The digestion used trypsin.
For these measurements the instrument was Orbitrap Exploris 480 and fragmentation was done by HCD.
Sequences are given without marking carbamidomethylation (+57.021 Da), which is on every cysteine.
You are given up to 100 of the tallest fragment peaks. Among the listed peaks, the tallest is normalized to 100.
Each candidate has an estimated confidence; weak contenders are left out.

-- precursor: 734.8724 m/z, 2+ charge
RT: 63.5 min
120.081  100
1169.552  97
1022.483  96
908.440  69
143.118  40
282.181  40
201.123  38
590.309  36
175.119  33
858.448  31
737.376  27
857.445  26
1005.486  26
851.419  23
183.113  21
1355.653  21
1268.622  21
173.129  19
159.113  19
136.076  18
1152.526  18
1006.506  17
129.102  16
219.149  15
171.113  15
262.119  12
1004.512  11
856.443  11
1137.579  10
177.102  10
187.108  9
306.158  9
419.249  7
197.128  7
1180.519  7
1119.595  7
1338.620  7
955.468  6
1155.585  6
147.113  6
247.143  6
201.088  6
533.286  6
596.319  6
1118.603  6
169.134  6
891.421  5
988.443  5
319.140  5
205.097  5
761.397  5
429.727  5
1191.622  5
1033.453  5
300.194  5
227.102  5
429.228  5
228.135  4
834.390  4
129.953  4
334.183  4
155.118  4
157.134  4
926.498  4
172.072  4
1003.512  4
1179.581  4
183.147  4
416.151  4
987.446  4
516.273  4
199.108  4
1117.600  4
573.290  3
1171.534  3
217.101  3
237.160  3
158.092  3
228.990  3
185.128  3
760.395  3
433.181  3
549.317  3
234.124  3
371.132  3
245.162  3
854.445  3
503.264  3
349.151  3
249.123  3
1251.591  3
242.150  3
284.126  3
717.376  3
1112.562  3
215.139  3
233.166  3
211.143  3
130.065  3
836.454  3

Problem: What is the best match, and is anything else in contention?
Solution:
1. ISVFNGNFGNLMR (0.99)

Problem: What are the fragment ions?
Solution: [(120.08, "immonium F"), (1169.55, "y10"), (1022.48, "y9"), (908.44, "y8"), (282.18, "b3-H2O"), (201.12, "b2"), (590.31, "y5"), (175.12, "y1"), (737.38, "y6"), (851.42, "y7"), (183.11, "b2-H2O"), (1355.65, "y12"), (1268.62, "y11"), (173.13, "a2"), (159.11, "internal-SV-CO"), (1152.53, "y10-NH3"), (219.15, "internal-VF-CO"), (262.12, "internal-FN"), (177.10, "internal-FG-CO"), (187.11, "internal-SV"), (306.16, "y2"), (1338.62, "y12-NH3"), (247.14, "internal-VF"), (533.29, "y4"), (891.42, "y8-NH3"), (319.14, "internal-FNG"), (205.10, "internal-FG"), (300.19, "b3"), (228.14, "internal-NL"), (834.39, "y7-NH3"), (172.07, "internal-NG"), (158.09, "y1-NH3"), (433.18, "internal-FNGN"), (234.12, "internal-FN-CO"), (1251.59, "y11-NH3")]

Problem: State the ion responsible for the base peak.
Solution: That's immonium F at m/z 120.081, in other words the immonium ion of phenylalanine.